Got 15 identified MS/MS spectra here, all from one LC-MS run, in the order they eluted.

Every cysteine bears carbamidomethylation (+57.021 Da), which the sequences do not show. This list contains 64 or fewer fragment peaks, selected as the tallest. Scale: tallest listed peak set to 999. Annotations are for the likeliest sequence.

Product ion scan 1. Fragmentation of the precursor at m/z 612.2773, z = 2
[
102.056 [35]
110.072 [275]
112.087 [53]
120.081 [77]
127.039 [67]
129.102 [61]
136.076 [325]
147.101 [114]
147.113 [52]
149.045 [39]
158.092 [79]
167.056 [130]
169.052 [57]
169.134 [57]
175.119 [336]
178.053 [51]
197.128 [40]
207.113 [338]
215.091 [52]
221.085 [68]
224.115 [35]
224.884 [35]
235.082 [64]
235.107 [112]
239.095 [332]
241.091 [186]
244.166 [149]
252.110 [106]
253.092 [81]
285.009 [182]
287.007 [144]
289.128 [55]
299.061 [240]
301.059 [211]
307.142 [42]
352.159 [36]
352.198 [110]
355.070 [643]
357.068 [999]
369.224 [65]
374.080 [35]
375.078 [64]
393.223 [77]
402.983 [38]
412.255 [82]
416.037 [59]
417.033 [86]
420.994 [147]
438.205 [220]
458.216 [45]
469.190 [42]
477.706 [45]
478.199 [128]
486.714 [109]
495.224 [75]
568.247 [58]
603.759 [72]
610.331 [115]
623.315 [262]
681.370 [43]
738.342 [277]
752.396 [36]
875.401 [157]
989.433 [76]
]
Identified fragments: 102.056 imm(E), 110.072 imm(H), 112.087 imm(R-17), 120.081 imm(F), 136.076 imm(Y), 158.092 y_1-17, 175.119 y_1, 207.113 a_2, 235.107 b_2, 393.223 y_3, 438.205 y_7^2, 486.714 y_8-17^2, 495.224 y_8^2, 568.247 y_9-17^2, 603.759 prec-17^2, 623.315 y_5, 738.342 y_6, 875.401 y_7, 989.433 y_8
Match: AYNHDTEAFR (0.99)
Modified residues: none | Intensity explained: 36% | Neutral mass: 1222.540 Da

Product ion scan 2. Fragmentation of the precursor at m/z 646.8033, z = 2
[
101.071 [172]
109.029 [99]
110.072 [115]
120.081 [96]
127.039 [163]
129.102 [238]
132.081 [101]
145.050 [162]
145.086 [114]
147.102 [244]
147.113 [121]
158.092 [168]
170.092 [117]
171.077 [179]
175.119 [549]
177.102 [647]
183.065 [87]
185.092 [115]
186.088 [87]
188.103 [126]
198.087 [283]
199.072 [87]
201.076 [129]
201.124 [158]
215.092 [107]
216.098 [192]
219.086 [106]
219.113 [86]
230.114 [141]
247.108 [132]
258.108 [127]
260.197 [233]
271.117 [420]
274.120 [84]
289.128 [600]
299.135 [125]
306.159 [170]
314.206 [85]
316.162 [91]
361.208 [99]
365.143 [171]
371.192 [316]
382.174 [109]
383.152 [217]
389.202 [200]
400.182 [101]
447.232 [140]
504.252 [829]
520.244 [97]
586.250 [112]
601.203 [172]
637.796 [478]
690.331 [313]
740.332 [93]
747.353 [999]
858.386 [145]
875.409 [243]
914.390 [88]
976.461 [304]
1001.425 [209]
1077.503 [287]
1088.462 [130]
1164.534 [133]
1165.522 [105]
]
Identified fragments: 101.071 a_1, 158.092 y_1-17, 175.119 y_1, 186.088 int. QG, 188.103 a_2, 198.087 b_2-18, 199.072 b_2-17, 216.098 b_2, 230.114 int. TQ, 299.135 b_3-18, 316.162 y_3-17, 400.182 b_4-18, 447.232 y_5, 504.252 y_6, 586.250 b_6-17, 637.796 prec-18^2, 690.331 y_7, 747.353 y_8, 858.386 y_9-17, 875.409 y_9, 976.461 y_10, 1077.503 y_11, 1164.534 y_12
Match: QSTTQGWGGGGTR (0.99)
Modified residues: none | Intensity explained: 46% | Species: Chlamydomonas reinhardtii | Neutral mass: 1291.592 Da

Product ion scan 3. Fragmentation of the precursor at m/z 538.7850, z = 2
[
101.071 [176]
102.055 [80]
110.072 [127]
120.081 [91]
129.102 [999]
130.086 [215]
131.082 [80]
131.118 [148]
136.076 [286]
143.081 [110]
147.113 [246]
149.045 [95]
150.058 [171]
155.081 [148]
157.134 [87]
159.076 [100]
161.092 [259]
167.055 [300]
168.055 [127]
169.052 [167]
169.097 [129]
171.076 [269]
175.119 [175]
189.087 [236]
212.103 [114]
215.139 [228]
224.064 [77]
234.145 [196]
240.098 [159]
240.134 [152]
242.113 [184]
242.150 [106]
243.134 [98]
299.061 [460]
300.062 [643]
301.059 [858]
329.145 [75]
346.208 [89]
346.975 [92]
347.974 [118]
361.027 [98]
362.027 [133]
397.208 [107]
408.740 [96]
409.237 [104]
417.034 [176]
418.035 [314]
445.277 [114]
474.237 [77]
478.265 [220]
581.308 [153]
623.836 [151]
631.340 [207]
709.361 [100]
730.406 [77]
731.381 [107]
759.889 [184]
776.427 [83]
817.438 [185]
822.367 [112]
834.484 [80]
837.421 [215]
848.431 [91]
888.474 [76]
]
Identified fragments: 101.071 imm(Q), 129.102 y_1-18, 130.086 y_1-17, 147.113 y_1, 161.092 a_2, 171.076 b_2-18, 189.087 b_2, 242.113 b_3-18, 329.145 b_4-18, 346.208 y_3, 445.277 y_4, 631.340 y_6, 730.406 y_7, 817.438 y_8, 888.474 y_9
Match: TSASVADVQAK (0.99)
Modified residues: none | Intensity explained: 29% | Species: Chlamydomonas reinhardtii | Neutral mass: 1075.555 Da

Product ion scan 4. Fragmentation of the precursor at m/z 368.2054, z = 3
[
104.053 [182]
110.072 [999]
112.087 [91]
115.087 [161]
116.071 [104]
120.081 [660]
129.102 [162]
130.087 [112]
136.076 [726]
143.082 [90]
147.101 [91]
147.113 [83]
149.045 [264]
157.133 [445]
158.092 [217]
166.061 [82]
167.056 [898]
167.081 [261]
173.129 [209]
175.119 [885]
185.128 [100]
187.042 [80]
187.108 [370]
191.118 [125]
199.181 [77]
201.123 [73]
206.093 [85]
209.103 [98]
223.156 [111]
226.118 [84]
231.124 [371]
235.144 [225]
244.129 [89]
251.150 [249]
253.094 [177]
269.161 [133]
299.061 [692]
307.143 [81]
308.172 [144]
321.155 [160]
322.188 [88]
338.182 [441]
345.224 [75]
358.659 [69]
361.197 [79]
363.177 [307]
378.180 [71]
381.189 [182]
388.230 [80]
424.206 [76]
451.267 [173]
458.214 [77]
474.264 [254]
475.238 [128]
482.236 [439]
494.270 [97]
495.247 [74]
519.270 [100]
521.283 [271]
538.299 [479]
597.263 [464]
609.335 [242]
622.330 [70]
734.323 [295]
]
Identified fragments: 110.072 imm(H), 112.087 imm(R-17), 136.076 imm(Y), 158.092 y_1-17, 175.119 y_1, 226.118 b_2-18, 244.129 b_2, 321.155 y_2-17, 322.188 int. HLA, 338.182 y_2, 363.177 b_3-18, 381.189 b_3, 451.267 y_3, 494.270 b_4, 538.299 y_4, 609.335 y_5
Match: DKHLASLYR (0.99)
Modified residues: none | Intensity explained: 35% | Species: Chlamydomonas reinhardtii | Neutral mass: 1101.594 Da

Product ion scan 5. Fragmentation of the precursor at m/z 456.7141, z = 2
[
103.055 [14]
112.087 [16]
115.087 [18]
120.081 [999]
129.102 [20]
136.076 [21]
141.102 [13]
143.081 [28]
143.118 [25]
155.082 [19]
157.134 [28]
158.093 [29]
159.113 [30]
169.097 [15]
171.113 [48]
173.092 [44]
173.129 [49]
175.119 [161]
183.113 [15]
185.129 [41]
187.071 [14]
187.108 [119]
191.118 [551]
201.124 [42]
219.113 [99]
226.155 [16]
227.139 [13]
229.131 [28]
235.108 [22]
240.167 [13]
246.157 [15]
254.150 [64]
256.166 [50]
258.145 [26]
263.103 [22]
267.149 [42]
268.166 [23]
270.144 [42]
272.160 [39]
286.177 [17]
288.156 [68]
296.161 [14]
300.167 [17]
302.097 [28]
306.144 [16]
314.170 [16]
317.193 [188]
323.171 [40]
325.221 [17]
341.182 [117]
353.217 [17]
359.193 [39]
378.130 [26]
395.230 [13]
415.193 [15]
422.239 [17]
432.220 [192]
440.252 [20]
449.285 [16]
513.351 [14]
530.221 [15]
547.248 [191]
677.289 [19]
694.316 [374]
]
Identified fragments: 112.087 imm(R-17), 115.087 int. AA-28, 120.081 imm(F), 143.081 int. AA, 158.093 y_1-17, 175.119 y_1, 187.071 int. DA, 191.118 a_2, 219.113 b_2, 229.131 y_2-17, 235.108 int. FD-28, 246.157 y_2, 263.103 int. FD, 300.167 y_3-17, 302.097 int. DDA, 317.193 y_3, 378.130 int. FDD, 415.193 y_4-17, 432.220 y_4, 530.221 y_5-17, 547.248 y_5, 677.289 y_6-17, 694.316 y_6
Match: AFFDDAAR (0.99)
Modified residues: none | Intensity explained: 70% | Species: Chlamydomonas reinhardtii | Neutral mass: 911.414 Da

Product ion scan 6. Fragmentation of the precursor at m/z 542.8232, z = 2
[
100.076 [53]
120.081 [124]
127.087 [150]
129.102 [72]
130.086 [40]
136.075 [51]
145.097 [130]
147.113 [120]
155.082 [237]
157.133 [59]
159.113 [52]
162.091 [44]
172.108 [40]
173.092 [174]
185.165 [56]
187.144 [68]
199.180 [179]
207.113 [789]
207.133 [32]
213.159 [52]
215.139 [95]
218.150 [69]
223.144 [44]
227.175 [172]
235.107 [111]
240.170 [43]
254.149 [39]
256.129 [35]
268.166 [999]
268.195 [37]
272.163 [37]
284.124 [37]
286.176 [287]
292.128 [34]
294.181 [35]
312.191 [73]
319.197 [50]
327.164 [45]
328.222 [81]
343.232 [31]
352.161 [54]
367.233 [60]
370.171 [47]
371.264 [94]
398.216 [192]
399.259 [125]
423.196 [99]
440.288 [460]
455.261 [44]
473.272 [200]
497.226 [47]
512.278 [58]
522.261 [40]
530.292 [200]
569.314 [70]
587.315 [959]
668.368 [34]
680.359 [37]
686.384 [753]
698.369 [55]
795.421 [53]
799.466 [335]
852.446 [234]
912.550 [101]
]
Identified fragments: 129.102 y_1-18, 130.086 y_1-17, 145.097 a_2, 147.113 y_1, 155.082 b_2-18, 173.092 b_2, 185.165 int. LV-28, 187.144 int. TL-28, 199.180 int. LL-28, 213.159 int. LV, 215.139 int. TL, 218.150 y_2, 227.175 int. LL, 256.129 int. PGT, 268.166 b_3-18, 286.176 b_3, 319.197 y_3, 327.164 int. PGTA, 328.222 int. TLL, 371.264 a_4, 399.259 b_4, 455.261 y_5-18, 473.272 y_5, 512.278 y_6-18, 530.292 y_6, 587.315 y_7, 668.368 y_8-18, 686.384 y_8, 799.466 y_9, 912.550 y_10
Match: ATLLVGGPGTAK (0.99)
Modified residues: none | Intensity explained: 64% | Neutral mass: 1083.632 Da
Likely also present: SFGPEEPPVK (2+, m/z 543.78): 235.107 b_2, 292.128 b_3, 343.232 y_3, 440.288 y_4, 698.369 y_6, 795.421 y_7, 852.446 y_8

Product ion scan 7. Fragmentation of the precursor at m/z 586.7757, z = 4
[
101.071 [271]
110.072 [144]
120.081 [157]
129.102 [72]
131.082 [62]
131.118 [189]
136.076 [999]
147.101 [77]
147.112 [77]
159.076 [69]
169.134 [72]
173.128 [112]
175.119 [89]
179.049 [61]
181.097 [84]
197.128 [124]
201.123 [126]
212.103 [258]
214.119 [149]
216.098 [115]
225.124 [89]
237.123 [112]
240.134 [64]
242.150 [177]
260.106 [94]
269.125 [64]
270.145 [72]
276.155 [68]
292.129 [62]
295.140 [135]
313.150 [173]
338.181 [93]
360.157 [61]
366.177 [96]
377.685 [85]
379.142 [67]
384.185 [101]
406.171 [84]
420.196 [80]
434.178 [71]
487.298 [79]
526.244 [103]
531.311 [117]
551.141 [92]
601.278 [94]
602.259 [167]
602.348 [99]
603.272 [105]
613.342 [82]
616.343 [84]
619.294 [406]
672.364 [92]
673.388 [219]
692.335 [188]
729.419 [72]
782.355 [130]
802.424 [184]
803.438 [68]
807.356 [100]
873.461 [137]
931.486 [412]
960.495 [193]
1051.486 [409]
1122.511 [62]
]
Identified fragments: 101.071 a_1, 110.072 imm(H), 120.081 imm(F), 129.102 y_1-18, 136.076 imm(Y), 147.112 y_1, 212.103 int. GGP, 270.145 int. TAP, 295.140 int. PNT-18, 313.150 int. PNT, 360.157 int. PFD, 384.185 int. PNTA, 434.178 b_5-17, 526.244 y_9^2, 601.278 b_7-18, 602.259 b_7-17, 603.272 b_12-17^2, 619.294 b_7, 692.335 y_6, 782.355 b_8, 807.356 y_7, 1051.486 y_9, 1122.511 y_10
Match: QAHGGPAYQPNTAPFDGTSHYK (0.90)
Modified residues: none | Intensity explained: 49% | Species: Chlamydomonas reinhardtii | Neutral mass: 2343.074 Da

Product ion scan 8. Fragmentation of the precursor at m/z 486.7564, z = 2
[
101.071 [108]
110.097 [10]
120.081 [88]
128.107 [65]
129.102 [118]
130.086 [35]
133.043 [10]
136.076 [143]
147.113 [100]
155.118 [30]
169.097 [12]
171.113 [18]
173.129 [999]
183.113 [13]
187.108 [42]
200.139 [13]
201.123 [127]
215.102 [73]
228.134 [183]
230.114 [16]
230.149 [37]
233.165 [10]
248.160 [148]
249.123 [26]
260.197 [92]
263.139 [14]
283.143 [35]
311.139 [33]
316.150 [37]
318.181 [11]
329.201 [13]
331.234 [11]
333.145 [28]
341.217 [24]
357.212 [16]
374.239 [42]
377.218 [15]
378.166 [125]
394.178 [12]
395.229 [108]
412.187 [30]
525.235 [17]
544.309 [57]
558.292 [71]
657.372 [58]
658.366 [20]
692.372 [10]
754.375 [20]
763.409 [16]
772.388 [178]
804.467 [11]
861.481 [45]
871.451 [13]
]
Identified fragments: 120.081 imm(F), 129.102 y_1-18, 130.086 y_1-17, 136.076 imm(Y), 147.113 y_1, 173.129 a_2, 183.113 b_2-18, 187.108 int. VD-28, 201.123 b_2, 215.102 int. VD, 230.149 y_2-18, 248.160 y_2, 249.123 int. FT, 263.139 int. VY, 283.143 int. YF-28, 311.139 int. YF, 316.150 b_3, 377.218 y_3-18, 378.166 int. DVY, 394.178 int. YFT-18, 395.229 y_3, 412.187 int. YFT, 525.235 int. DVYF, 558.292 y_4, 754.375 y_6-18, 772.388 y_6, 871.451 y_7
Match: TVDVYFTK (0.99)
Modified residues: none | Intensity explained: 74% | Species: Chlamydomonas reinhardtii | Neutral mass: 971.498 Da

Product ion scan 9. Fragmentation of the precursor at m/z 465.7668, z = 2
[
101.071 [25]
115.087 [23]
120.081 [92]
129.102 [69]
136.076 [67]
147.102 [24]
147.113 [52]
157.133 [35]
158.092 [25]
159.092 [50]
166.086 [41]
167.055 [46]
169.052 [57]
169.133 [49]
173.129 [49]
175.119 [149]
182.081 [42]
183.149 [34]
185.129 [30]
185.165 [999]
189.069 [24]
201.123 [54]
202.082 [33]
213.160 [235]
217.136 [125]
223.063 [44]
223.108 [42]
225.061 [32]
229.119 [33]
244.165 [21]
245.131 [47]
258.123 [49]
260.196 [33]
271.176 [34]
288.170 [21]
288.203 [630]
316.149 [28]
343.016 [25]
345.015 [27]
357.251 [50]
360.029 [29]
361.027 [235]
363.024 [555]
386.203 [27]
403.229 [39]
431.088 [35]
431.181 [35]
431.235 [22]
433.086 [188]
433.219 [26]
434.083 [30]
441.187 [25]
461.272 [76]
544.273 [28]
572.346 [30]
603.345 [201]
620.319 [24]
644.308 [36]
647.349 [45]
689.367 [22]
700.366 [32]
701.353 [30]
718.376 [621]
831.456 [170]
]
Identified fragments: 158.092 y_1-17, 173.129 int. SL-28, 175.119 y_1, 185.165 a_2, 201.123 int. SL, 213.160 b_2, 229.119 int. LD, 271.176 y_2-17, 288.203 y_2, 316.149 int. LDS, 386.203 y_3-17, 403.229 y_3, 603.345 y_5, 700.366 y_6-18, 718.376 y_6, 831.456 y_7
Match: VLDSLDLR (0.99)
Modified residues: none | Intensity explained: 54% | Species: Chlamydomonas reinhardtii | Neutral mass: 929.519 Da

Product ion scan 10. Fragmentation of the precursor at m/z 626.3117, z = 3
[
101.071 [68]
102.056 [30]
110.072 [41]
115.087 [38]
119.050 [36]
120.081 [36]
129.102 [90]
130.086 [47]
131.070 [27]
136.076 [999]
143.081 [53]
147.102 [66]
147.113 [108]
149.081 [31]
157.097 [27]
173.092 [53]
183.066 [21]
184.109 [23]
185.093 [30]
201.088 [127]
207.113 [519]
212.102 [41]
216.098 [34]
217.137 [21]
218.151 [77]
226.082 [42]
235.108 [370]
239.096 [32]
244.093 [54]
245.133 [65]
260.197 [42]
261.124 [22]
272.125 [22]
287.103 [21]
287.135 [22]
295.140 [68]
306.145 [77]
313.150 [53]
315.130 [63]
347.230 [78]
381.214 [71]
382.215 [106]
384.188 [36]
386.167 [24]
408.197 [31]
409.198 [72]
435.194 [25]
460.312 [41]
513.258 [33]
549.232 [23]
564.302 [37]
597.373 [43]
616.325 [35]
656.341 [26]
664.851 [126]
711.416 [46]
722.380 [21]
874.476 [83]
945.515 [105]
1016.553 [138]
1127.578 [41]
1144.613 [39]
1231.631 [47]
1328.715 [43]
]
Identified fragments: 101.071 imm(Q), 102.056 imm(E), 110.072 imm(H), 115.087 int. AA-28, 129.102 y_1-18, 130.086 y_1-17, 136.076 imm(Y), 143.081 int. AA, 147.113 y_1, 157.097 int. PS-28, 173.092 int. AE-28, 184.109 int. NP-28, 185.093 int. PS, 201.088 int. AE, 207.113 a_2, 212.102 int. NP, 216.098 int. SQ, 226.082 int. EN-18, 235.108 b_2, 244.093 int. EN, 260.197 y_2, 272.125 int. AAE, 287.135 int. SQA, 295.140 int. PSQ-18, 306.145 b_3, 313.150 int. PSQ, 315.130 int. AEN, 347.230 y_3, 384.188 int. PSQA, 386.167 int. AAEN, 460.312 y_4, 549.232 b_5, 564.302 y_10-17^2, 597.373 y_5, 616.325 y_11^2, 656.341 y_12-17^2, 664.851 y_12^2, 711.416 y_6, 874.476 y_7, 945.515 y_8, 1016.553 y_9, 1127.578 y_10-17, 1144.613 y_10
Match: YAAENPSQAAYNHLSLK (0.99)
Modified residues: none | Intensity explained: 82% | Species: Chlamydomonas reinhardtii | Neutral mass: 1875.913 Da

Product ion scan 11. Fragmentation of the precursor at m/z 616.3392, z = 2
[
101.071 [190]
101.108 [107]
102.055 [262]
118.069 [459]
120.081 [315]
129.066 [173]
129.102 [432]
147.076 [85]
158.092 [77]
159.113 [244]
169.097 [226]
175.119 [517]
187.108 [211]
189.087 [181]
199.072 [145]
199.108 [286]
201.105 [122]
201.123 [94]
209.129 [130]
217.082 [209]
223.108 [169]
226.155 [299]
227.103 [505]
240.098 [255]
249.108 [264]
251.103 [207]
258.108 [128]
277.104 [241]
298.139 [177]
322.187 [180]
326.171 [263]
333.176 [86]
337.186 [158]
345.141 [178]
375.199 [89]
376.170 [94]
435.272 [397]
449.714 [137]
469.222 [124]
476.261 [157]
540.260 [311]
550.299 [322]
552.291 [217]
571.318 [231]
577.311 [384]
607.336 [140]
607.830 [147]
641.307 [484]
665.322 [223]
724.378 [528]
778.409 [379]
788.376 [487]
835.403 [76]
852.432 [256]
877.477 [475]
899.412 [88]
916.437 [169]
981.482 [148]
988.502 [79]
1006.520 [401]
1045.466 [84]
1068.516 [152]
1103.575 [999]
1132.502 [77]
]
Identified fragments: 101.108 a_1, 102.055 imm(E), 120.081 imm(F), 158.092 y_1-17, 175.119 y_1, 209.129 b_2-17, 226.155 b_2, 326.171 int. PEV, 333.176 b_6-17^2, 337.186 b_3-18, 435.272 y_3, 550.299 y_4, 552.291 y_9^2, 607.336 prec-18^2, 607.830 prec-17^2, 665.322 y_5, 778.409 y_6, 877.477 y_7, 988.502 y_8-18, 1006.520 y_8, 1103.575 y_9
Match: KPEVIDDFLR (0.99)
Modified residues: none | Intensity explained: 39% | Neutral mass: 1230.664 Da
Likely also present: VSEQFTAM(ox)FR (2+, m/z 616.29): 187.108 b_2, 322.187 y_2, 469.222 y_3, 540.260 y_4, 641.307 y_5, 788.376 y_6, 916.437 y_7, 1132.502 y_9

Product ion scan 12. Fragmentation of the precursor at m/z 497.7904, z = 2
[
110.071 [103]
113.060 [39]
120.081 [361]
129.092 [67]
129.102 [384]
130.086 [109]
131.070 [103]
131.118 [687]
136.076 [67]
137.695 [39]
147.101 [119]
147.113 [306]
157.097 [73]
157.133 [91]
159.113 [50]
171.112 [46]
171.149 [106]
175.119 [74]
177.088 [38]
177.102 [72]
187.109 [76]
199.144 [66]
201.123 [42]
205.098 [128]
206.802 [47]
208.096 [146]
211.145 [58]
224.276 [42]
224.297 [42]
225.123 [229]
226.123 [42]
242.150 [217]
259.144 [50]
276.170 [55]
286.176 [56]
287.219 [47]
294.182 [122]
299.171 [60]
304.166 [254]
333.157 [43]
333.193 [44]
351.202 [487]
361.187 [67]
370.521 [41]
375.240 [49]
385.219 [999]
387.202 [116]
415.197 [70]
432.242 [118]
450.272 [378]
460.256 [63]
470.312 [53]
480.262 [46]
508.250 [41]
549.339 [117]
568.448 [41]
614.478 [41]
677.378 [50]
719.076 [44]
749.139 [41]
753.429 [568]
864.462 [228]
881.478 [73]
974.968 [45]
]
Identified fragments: 120.081 imm(F), 129.102 y_1-18, 130.086 y_1-17, 147.113 y_1, 225.123 b_2-17, 242.150 b_2, 276.170 y_2-18, 294.182 y_2, 299.171 b_3, 304.166 int. GFV, 333.157 int. QGF, 333.193 y_3-18, 351.202 y_3, 450.272 y_4, 549.339 y_5, 753.429 y_7, 864.462 y_8-17
Match: LQGFVVGFK (0.99)
Modified residues: none | Intensity explained: 46% | Species: Chlamydomonas reinhardtii | Neutral mass: 993.566 Da

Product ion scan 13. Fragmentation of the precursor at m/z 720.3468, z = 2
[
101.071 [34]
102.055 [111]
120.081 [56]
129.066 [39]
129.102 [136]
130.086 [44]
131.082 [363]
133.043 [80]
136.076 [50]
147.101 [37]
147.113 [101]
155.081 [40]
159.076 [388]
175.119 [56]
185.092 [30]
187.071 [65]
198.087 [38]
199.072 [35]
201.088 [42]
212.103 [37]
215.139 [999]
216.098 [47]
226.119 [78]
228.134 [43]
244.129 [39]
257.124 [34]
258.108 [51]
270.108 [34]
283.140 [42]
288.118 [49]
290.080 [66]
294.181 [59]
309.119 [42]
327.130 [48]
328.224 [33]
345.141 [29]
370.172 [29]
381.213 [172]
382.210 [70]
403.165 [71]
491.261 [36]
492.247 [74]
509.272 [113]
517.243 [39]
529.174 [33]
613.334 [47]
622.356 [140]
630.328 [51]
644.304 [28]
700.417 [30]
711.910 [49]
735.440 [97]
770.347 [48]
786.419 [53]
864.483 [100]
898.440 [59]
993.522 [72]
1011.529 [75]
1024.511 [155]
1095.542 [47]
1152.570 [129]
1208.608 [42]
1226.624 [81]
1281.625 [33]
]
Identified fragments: 101.071 imm(Q), 102.055 imm(E), 120.081 imm(F), 129.102 y_1-18, 130.086 y_1-17, 131.082 a_2, 133.043 imm(C(cam)), 147.113 y_1, 159.076 b_2, 187.071 int. EG, 201.088 int. AE, 258.108 int. AEG, 270.108 b_3-18, 288.118 b_3, 290.080 int. CE, 294.181 y_2, 327.130 b_4-18, 345.141 b_4, 381.213 y_3, 403.165 int. CEL, 491.261 y_4-18, 492.247 y_4-17, 509.272 y_4, 622.356 y_5, 735.440 y_6, 864.483 y_7, 1024.511 y_8, 1095.542 y_9, 1152.570 y_10, 1281.625 y_11
Match: SAEGACELLQSFK (0.99)
Modified residues: only the fixed ones | Intensity explained: 54% | Neutral mass: 1438.679 Da
Likely also present: AGSPGAGVCIDKLPV (2+, m/z 720.88): 129.066 b_2, 215.139 y_2, 216.098 b_3, 328.224 y_3, 370.172 b_5, 1226.624 b_13

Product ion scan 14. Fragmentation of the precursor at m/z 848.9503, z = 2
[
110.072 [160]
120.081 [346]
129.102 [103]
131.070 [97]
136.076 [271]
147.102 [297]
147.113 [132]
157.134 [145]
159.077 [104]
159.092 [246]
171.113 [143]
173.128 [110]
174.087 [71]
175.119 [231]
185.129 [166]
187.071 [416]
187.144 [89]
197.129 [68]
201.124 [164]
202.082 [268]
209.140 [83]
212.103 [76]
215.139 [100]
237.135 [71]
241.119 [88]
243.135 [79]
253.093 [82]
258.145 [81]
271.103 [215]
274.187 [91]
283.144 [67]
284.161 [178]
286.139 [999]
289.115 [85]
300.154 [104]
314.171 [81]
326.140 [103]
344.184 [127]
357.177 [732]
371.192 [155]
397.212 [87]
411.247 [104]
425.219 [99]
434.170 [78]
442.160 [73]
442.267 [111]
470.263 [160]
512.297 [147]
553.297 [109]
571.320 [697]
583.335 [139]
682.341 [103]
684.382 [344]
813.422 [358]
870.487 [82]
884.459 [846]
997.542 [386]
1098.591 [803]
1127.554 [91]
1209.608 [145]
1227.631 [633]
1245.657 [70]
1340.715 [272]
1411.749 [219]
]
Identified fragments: 110.072 imm(H), 157.134 int. AL-28, 159.077 a_2, 171.113 int. AV, 175.119 y_1, 185.129 int. AL, 187.071 b_2, 187.144 int. TL-28, 197.129 int. TL-18, 209.140 int. HV-28, 215.139 int. TL, 237.135 int. HV, 243.135 int. LE, 258.145 a_3, 274.187 y_2, 286.139 b_3, 314.171 int. ALE, 344.184 int. LET, 357.177 b_4, 411.247 y_3, 442.267 a_5, 470.263 b_5, 512.297 y_4, 583.335 y_5, 682.341 b_7-18, 684.382 y_6, 997.542 y_9, 1098.591 y_10, 1227.631 y_11, 1340.715 y_12, 1411.749 y_13
Match: DAVALETLAETATHVR (0.99)
Modified residues: none | Intensity explained: 55% | Species: Chlamydomonas reinhardtii | Neutral mass: 1695.886 Da
Likely also present: NSSYFVEWIPNNVK (2+, m/z 848.92): 147.113 y_1, 202.082 b_2, 289.115 b_3, 571.320 y_5, 870.487 y_7, 1245.657 y_10

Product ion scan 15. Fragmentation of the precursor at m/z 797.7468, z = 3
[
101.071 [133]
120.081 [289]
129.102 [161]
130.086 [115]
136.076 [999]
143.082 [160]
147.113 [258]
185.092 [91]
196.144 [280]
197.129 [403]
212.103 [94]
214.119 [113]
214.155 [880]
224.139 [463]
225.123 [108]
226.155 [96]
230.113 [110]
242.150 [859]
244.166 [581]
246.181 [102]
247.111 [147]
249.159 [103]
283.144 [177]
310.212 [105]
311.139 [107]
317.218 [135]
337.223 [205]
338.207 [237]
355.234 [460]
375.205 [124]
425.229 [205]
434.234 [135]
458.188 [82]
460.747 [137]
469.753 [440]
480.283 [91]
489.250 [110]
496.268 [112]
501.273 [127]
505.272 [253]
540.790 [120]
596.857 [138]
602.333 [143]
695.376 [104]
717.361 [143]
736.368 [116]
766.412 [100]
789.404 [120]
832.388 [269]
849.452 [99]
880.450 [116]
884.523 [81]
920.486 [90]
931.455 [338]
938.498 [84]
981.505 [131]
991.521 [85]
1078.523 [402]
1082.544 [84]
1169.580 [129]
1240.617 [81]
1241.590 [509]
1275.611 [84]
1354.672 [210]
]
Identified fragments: 101.071 a_1, 120.081 imm(F), 129.102 y_1-18, 130.086 y_1-17, 136.076 imm(Y), 147.113 y_1, 212.103 b_2-18, 214.119 int. AAA, 230.113 b_2, 246.181 y_2, 317.218 y_3, 480.283 y_4, 695.376 y_6, 736.368 b_6-18, 766.412 y_7, 849.452 b_7-18, 880.450 y_8, 920.486 b_8-18, 938.498 b_8, 981.505 y_9, 991.521 b_9-18, 1082.544 y_10, 1169.580 y_11, 1240.617 y_12
Match: QTFYLTLAAAAASTTNANTYAVK (0.99)
Modified residues: none | Intensity explained: 28% | Neutral mass: 2390.219 Da

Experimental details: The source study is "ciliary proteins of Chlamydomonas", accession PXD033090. Biological source: Chlamydomonas reinhardtii. Cilia isolated by pH shock deciliation and sucrose gradient; RIPA lysis, acetone precipitation, reduction/alkylation, trypsin digestion in SDC; nano-LC C18 (EASY-nLC1200) on Q Exactive HF-X, DDA top 20 HCD; label-free quantification. Sample conditions: strain: 21gr (CC-1690, mt+); genotype: wild type; material: cilia. Proteins were proteolysed with trypsin. Dissociation method: HCD.